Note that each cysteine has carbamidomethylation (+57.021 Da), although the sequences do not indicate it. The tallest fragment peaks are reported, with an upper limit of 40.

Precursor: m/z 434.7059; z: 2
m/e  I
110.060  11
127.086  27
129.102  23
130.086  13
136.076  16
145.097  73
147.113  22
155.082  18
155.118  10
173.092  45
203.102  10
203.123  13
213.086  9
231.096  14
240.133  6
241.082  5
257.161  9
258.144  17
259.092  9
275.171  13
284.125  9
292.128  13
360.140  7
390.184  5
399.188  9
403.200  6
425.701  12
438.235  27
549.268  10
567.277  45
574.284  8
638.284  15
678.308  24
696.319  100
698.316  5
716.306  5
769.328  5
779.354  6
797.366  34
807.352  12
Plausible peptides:
1. ATEEYQK: 0.99
Calculated monoisotopic mass: 867.3974 Da
Error: -0.2 ppm
Share of listed intensity explained: 83%
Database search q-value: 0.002
Protein: Fibrillin-1 (SMAX5B_012734, A0A2U9BBN6)
Residues: 390-396
Taxon: Scophthalmus maximus
Fragment ions: y1-H2O = 129.102, y1-NH3 = 130.086, imm Y = 136.076, a2 = 145.097, y1 = 147.113, b2-H2O = 155.082, b2 = 173.092, internal TE-CO = 203.102, internal TE-H2O = 213.086, internal TE = 231.096, internal EE-H2O = 241.082, y2-H2O = 257.161, y2-NH3 = 258.144, internal EE = 259.092, y2 = 275.171, b3-H2O = 284.125, internal YQ = 292.128, internal TEE = 360.140, y6-H2O^2 = 390.184, y6^2 = 399.188, parent-H2O^2 = 425.701, y3 = 438.235, y4-H2O = 549.268, y4 = 567.277, y5-H2O = 678.308, y5 = 696.319, y6-H2O = 779.354, y6 = 797.366

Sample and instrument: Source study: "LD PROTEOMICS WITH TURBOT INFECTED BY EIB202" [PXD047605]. The sample comes from Scophthalmus maximus. Conditions of this sample: material: liver lipid droplets; time: 48 hours post-injection; treatment: PBS injection (control). enzyme=trypsin. The measurements used Q Exactive HF as the mass spectrometer and HCD for fragmentation.